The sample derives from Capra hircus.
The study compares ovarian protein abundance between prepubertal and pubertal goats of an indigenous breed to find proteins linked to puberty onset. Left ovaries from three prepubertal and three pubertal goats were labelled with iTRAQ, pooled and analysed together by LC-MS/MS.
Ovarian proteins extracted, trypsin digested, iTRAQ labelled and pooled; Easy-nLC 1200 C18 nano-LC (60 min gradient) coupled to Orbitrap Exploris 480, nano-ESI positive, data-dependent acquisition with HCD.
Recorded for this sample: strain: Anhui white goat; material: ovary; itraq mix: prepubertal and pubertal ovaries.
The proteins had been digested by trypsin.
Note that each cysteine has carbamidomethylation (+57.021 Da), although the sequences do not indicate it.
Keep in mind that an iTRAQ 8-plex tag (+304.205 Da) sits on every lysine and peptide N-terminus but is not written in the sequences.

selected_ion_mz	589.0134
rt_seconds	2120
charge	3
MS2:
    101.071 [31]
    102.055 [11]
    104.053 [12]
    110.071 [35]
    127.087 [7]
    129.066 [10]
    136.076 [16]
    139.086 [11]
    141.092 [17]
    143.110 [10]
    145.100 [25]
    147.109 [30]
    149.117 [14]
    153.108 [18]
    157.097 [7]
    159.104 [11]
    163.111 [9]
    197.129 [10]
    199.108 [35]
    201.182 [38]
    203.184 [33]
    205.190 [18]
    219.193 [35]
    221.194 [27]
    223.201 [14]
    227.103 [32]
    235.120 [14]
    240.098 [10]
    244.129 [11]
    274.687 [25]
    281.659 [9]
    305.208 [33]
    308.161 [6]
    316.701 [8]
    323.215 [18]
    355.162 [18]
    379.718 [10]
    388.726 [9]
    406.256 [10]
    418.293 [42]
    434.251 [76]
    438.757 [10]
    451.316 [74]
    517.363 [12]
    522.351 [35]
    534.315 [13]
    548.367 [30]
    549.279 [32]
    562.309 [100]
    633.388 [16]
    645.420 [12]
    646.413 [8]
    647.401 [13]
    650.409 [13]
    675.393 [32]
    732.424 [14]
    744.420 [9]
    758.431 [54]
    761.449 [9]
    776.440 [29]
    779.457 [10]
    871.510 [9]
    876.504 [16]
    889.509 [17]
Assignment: EQITLPEQAK (very strong)
Elemental formula: C64[13C]14H133N19[15N]2O24; Monoisotopic mass: 1764.0243 Da; Share of listed intensity explained: 42%; Backbone bonds with an ion: 9 of 9; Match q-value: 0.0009; From protein: UBX domain-containing protein 7 (UBXN7, A0A452DSV5); Protein positions: 425-434; Order not shown by the fragments: none
Interpreted peaks:
562.31,b2
434.25,b1
451.32,y1
758.43,b4-H2O
522.35,y2
305.21,tag ion
675.39,b3
101.07,imm. Q
776.44,b4
876.50,y5
633.39,y3-NH3
650.41,y3
647.40,a3
534.32,a2
102.06,imm. E
779.46,y4
406.26,a1
438.76,y5(2+)
871.51,b5-H2O